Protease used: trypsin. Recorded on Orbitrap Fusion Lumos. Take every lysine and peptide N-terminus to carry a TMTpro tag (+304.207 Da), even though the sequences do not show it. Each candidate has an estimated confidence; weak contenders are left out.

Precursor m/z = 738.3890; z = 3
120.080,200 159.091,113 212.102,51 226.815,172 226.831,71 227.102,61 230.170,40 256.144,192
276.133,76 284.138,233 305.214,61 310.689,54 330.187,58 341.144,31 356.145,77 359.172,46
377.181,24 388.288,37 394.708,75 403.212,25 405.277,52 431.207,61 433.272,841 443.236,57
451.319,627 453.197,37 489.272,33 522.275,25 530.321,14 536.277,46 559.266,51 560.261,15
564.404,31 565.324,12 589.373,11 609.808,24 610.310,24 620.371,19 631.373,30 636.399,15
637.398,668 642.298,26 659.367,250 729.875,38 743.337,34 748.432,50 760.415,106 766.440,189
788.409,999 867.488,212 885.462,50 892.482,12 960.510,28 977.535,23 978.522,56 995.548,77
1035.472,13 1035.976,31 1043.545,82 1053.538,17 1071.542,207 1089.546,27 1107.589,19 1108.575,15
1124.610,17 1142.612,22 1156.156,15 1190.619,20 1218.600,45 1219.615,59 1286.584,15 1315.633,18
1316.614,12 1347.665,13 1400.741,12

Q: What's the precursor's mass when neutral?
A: Multiplying (m/z − 1.00728) by 3 gives a neutral mass of 2212.145 Da.

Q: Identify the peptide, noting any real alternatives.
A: QPEEPWFQTEWK, 99%

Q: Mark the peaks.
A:
788.409 → b4
433.272 → b1
637.398 → y2
451.319 → y1
659.367 → b3
284.138 → PW internal
867.488 → y4
1071.542 → b6
120.080 → imm(F)
256.144 → PW-28 internal
766.440 → y3
159.091 → imm(W)
760.415 → a4
1043.545 → a6
995.548 → y5
356.145 → PEE internal
276.133 → FQ internal
305.214 → tag ion
431.207 → PWF internal
227.102 → PE internal
978.522 → y5-17
310.689 → y2-17^2
405.277 → a1
559.266 → PWFQ internal
885.462 → b5
748.432 → y3-18
359.172 → FQT-18 internal
1218.600 → b7
453.197 → PEEP internal
489.272 → y5-18^2
631.373 → a3
377.181 → FQT internal
977.535 → y5-18
1142.612 → y6
1190.619 → a7
620.371 → y2-17
1124.610 → y6-18
1053.538 → b6-18
530.321 → b2